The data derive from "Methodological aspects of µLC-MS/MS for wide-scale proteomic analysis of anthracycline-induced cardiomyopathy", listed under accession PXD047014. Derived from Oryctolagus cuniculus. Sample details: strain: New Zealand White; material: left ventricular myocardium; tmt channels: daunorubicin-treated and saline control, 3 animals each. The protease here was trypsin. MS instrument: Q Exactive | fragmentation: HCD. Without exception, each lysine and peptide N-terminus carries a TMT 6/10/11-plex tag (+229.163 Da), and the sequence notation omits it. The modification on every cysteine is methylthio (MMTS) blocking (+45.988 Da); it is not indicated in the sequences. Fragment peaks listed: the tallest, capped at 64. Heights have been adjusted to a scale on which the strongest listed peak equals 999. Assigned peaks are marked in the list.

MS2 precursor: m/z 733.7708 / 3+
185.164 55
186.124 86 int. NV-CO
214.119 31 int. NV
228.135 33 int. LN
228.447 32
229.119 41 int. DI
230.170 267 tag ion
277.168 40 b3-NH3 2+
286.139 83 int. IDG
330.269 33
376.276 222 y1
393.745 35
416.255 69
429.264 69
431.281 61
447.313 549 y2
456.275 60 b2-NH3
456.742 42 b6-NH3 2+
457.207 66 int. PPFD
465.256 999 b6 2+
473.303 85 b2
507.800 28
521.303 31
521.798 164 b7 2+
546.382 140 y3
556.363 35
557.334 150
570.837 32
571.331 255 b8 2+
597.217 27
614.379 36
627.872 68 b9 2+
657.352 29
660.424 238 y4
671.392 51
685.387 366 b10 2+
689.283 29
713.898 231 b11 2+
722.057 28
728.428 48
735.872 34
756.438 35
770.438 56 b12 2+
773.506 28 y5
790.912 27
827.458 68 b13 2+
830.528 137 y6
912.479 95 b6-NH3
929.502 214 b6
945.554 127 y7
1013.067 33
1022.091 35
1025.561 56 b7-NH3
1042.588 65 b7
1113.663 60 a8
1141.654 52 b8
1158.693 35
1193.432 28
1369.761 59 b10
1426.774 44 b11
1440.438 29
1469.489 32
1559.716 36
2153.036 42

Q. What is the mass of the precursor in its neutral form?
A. 2198.291 Da, found by subtracting 1.00728 from the m/z and multiplying the difference by 3.

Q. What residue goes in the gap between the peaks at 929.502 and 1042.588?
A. The interval measures 113.086 and matches leucine or isoleucine (L/I), residue mass 113.084.

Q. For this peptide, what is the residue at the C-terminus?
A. Lysine (K).

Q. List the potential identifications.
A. SRPPFDIVIDGLNVAK
Confidence: 0.99
Next best: -

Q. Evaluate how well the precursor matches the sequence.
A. The m/z calculates to 733.7682, so the error is +3.5 ppm.

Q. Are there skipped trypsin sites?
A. Missed cleavages: none.